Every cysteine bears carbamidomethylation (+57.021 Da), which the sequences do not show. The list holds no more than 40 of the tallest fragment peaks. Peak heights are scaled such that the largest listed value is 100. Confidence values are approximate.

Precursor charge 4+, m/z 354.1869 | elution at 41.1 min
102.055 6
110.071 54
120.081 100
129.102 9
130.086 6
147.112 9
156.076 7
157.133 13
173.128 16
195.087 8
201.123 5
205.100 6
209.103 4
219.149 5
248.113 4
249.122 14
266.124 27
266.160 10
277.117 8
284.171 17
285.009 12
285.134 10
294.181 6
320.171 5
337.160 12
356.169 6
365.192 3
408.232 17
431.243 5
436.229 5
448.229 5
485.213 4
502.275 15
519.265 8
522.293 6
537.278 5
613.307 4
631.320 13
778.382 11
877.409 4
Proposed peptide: AGHAVTVFEAFHK
ID confidence: very high, 99%
Also possible: -
Modified residues: none | Molecular formula: C66H96N18O17 | Precursor mass error: -1.1 ppm | Share of listed intensity explained: 87% | Backbone bonds with an ion: 11 of 12 | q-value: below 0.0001 | Source protein: Glutamate synthase (NADPH), homotetrameric (HMPREF9195_00911, A0AA87TGR8) | Residues: 203-215 | Neutral mass: 1412.718 Da | Stretches of unproven order: G2-H3
Identified fragments:
- E immonium, 102.055
- H immonium, 110.071
- F immonium, 120.081
- y1-H2O, 129.102
- y1-NH3, 130.086
- y1, 147.112
- internal VT-CO, 173.128
- internal GH, 195.087
- internal VT, 201.123
- internal HA, 209.103
- b3-H2O, 248.113
- internal FE-CO, 249.122
- b3, 266.124
- y2-H2O, 266.160
- internal FE, 277.117
- y2, 284.171
- internal FH, 285.134
- b4, 337.160
- internal AFH, 356.169
- internal GHAV, 365.192
- a5, 408.232
- y3, 431.243
- b5, 436.229
- y12^3, 448.229
- internal EAFH, 485.213
- y4, 502.275
- b6-H2O, 519.265
- b6, 537.278
- y5-H2O, 613.307
- y5, 631.320
- y6, 778.382

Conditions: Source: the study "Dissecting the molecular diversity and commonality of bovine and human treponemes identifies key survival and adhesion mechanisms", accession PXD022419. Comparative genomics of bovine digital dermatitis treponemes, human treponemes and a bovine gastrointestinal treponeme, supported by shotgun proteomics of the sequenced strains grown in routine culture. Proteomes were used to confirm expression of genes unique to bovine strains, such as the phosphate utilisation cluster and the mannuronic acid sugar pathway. Experimental condition: material: cell pellet. Proteins were subjected to digestion with trypsin. Instrument = Q Exactive.